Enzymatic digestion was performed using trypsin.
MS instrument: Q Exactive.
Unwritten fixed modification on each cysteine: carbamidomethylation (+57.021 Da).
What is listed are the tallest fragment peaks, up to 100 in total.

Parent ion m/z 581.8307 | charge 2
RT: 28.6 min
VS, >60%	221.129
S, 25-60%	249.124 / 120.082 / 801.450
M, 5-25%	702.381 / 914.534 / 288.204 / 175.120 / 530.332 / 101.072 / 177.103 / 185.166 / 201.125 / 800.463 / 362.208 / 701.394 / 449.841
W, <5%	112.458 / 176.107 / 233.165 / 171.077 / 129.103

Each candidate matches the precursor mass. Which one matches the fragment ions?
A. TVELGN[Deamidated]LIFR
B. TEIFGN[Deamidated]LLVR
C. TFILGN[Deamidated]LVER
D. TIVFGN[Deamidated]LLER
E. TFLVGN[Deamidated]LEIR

E fits best. b and y ions that find a matching peak: 2 for A, 1 for B, 5 for C, 3 for D and 8 for E.

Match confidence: secure
Fragment matches: 175.120 = y_1, 288.204 = y_2, 530.332 = y_4, 702.381 = y_6, 801.450 = y_7, 914.534 = y_8, 249.124 = b_2, 362.208 = b_3, 221.129 = a_2, 120.082 = imm. F